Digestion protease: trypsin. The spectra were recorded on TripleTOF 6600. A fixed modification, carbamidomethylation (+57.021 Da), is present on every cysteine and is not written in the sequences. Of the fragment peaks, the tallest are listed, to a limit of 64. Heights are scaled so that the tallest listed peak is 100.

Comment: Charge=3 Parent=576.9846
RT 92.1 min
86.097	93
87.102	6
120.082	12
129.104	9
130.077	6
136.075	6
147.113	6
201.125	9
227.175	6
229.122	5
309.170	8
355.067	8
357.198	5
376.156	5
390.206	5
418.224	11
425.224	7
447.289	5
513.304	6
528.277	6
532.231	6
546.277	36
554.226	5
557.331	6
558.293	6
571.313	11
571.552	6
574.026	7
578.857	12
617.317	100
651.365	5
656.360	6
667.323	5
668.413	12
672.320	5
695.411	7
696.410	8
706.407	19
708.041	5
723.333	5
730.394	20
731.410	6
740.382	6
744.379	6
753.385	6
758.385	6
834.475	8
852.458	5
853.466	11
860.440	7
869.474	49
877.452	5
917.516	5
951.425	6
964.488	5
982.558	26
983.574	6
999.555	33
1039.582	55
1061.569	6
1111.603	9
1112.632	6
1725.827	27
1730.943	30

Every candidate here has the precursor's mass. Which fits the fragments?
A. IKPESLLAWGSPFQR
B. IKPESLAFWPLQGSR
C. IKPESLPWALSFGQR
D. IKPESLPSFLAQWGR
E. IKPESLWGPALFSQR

D, that is, IKPESLPSFLAQWGR. Matches (b and y ions) = 2 for A, 2 for B, 3 for C, 11 for D and 3 for E.

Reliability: 99%
Labelled peaks:
- 617.317: y5
- 86.097: immonium L/I
- 546.277: y4
- 999.555: b9
- 730.394: y6
- 120.082: immonium F
- 418.224: y3
- 571.313: parent-NH3(3+)
- 201.125: internal-SL
- 834.475: b8-H2O
- 860.440: y7-NH3
- 744.379: y13(2+)
- 656.360: b12(2+)
- 1112.632: b10
- 1061.569: y9
- 87.102: immonium L/I iso1
- 651.365: b6-NH3
- 877.452: y7
- 964.488: y8